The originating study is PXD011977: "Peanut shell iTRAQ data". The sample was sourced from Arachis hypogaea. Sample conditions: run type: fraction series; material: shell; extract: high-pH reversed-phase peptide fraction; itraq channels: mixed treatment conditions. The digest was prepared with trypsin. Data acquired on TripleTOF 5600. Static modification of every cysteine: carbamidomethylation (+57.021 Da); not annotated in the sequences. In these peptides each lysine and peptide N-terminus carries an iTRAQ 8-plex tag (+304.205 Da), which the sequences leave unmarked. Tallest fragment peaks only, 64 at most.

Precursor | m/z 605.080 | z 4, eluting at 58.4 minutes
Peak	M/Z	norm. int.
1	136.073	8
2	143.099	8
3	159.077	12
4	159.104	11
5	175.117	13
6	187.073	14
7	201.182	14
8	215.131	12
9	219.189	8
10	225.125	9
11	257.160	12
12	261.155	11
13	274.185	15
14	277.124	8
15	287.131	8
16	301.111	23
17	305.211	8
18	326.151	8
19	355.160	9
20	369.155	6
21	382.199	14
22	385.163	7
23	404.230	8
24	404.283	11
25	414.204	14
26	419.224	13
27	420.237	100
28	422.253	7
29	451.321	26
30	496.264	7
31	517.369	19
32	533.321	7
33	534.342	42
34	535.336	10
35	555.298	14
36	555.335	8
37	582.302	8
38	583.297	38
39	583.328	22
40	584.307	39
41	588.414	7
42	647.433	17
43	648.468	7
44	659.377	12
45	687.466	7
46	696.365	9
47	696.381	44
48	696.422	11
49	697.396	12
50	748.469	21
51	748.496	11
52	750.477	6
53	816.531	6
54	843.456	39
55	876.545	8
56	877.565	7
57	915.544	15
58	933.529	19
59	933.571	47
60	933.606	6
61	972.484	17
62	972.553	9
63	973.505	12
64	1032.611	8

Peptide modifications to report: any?
Modifications to report: none.

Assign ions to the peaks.
mz,ion
420.237,b1+
696.381,b3+
534.342,y4+
843.456,b4+
583.297,b2+
301.111,internal GEN
748.469,y6+
933.529,y8+
972.484,b5+
647.433,y5+
274.185,y2+
915.544,y8-H2O+
555.298,a2+
175.117,y1+
257.160,y2-NH3+
261.155,internal IF
287.131,internal GQT
876.545,y7+
136.073,Imm-Y
1032.611,y9+
305.211,tag ion
404.230,y3-NH3+

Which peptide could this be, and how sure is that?
- DYIFELGENVGQTIIFVR (prob. 99%)

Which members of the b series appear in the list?
b1, b2, b3, b4 and b5.

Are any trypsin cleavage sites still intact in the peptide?
It has none.

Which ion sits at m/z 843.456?
m/z 843.456 is b4+: the first 4 residues (DYIF), charge 1+.

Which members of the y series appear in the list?
y1, y2, y4, y5, y6, y7, y8 and y9.